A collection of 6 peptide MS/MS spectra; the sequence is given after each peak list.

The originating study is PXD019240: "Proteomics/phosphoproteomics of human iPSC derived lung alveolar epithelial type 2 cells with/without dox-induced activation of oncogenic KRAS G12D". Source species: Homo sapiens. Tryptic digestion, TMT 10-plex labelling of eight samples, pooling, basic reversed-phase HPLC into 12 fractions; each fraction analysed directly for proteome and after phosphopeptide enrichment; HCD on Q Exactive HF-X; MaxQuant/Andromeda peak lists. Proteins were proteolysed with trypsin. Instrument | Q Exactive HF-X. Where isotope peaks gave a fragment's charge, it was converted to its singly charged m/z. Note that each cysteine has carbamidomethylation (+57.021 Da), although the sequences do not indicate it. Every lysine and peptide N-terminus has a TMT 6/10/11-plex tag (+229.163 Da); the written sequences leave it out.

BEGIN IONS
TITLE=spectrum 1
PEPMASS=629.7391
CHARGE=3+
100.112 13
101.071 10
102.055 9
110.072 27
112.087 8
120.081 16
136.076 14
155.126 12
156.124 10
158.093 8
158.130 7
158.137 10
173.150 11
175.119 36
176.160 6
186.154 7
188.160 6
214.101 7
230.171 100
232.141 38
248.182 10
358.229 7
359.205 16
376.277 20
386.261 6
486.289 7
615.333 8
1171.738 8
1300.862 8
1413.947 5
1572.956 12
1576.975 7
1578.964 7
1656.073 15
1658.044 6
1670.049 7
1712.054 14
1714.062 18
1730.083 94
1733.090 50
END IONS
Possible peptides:
  KELNKILEGR: high
Molecular formula: C76[13C]12H154N19[15N]3O22 | Species: Homo sapiens
Peak labels:
mz,ion
175.12,y1
232.14,y2
1171.74,y8
1300.86,b5
1413.95,b6
1656.07,b8
158.09,y1-NH3
102.06,immonium E
112.09,immonium R-NH3
230.17,intact tag

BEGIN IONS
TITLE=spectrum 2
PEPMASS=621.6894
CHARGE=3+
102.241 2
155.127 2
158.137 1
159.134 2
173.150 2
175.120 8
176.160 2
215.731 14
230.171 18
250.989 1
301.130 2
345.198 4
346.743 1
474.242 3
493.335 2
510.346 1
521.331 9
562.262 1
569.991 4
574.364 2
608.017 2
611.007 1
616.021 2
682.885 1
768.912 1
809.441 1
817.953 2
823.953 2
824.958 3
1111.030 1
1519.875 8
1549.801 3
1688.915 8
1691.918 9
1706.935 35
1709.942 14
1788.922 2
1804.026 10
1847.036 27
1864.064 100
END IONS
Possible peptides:
  DEQNEEKKR: fairly high
Molecular formula: C70[13C]12H138N19[15N]3O26 | Species: Homo sapiens
Peak labels:
mz,ion
175.12,y1
574.36,y5²⁺
345.20,b1
474.24,b2
616.02,parent-NH3³⁺
230.17,intact tag

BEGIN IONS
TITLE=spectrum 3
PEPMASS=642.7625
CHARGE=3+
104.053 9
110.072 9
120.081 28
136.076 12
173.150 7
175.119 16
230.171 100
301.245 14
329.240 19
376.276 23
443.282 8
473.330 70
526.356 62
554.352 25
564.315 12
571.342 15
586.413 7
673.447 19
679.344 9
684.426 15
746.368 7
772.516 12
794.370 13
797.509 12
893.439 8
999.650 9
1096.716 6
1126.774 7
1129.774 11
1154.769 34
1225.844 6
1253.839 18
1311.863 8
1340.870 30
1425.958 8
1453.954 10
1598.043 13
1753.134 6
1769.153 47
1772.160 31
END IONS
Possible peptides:
  VNQLLKVSLPK: high
Molecular formula: C81[13C]12H163N18[15N]3O21 | Species: Homo sapiens
Peak labels:
mz,ion
376.28,y1
473.33,y2
586.41,y3
673.45,y4
772.52,y5
1129.77,y6
1598.04,y10
329.24,b1
443.28,b2
571.34,b3
684.43,b4
797.51,b5
1154.77,b6
1253.84,b7
1340.87,b8
1453.95,b9
301.25,a1
1126.77,a6
1225.84,a7
1425.96,a9
230.17,intact tag

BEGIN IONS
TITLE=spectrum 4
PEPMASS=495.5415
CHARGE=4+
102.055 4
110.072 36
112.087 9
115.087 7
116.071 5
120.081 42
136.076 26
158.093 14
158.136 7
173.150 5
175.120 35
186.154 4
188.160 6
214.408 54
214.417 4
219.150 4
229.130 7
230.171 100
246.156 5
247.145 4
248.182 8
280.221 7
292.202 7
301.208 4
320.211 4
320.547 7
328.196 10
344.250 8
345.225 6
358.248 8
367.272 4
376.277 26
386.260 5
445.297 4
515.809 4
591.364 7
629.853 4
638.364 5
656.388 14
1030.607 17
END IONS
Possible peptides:
  RDGKDSASLFVVAR: fairly high
Molecular formula: C81[13C]8H149N23[15N]2O25 | Species: Homo sapiens
Peak labels:
mz,ion
175.12,y1
246.16,y2
345.23,y3
591.36,y5
1030.61,b5
515.81,b5²⁺
638.36,b8²⁺
158.09,y1-NH3
229.13,y2-NH3
328.20,y3-NH3
629.85,b8-NH3²⁺
112.09,immonium R-NH3
120.08,immonium F
230.17,intact tag

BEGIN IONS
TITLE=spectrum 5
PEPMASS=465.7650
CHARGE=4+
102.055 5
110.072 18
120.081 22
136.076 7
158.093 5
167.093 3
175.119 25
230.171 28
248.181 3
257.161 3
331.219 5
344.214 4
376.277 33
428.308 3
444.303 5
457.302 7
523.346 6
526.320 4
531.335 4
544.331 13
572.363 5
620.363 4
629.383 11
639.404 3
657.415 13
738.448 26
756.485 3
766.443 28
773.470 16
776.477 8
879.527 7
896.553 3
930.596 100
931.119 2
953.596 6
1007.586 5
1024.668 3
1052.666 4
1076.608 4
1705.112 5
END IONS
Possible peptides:
  TIQGHLQSENFK: high
Molecular formula: C77[13C]8H136N20[15N]2O24 | Species: Homo sapiens
Peak labels:
mz,ion
376.28,y1
523.35,y2
331.22,b1
444.30,b2
572.36,b3
629.38,b4
766.44,b5
879.53,b6
1007.59,b7
620.36,y3-NH3
1076.61,b8-H2O
738.45,a5
102.06,immonium E
110.07,immonium H
120.08,immonium F
230.17,intact tag

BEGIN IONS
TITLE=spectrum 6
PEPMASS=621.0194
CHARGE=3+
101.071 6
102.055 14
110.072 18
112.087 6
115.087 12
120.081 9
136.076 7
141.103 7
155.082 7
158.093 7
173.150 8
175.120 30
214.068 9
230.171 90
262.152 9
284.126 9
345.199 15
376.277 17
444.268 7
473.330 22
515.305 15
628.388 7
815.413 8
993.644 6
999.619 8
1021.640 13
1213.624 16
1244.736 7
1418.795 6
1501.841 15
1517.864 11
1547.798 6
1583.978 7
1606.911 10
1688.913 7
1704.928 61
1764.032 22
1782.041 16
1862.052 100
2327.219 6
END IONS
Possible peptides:
  DVAIEEKQEVSR: fairly high
Molecular formula: C74[13C]8H139N19[15N]2O27 | Species: Homo sapiens
Peak labels:
mz,ion
175.12,y1
262.15,y2
345.20,b1
444.27,b2
515.31,b3
628.39,b4
158.09,y1-NH3
101.07,immonium Q
102.06,immonium E
112.09,immonium R-NH3
230.17,intact tag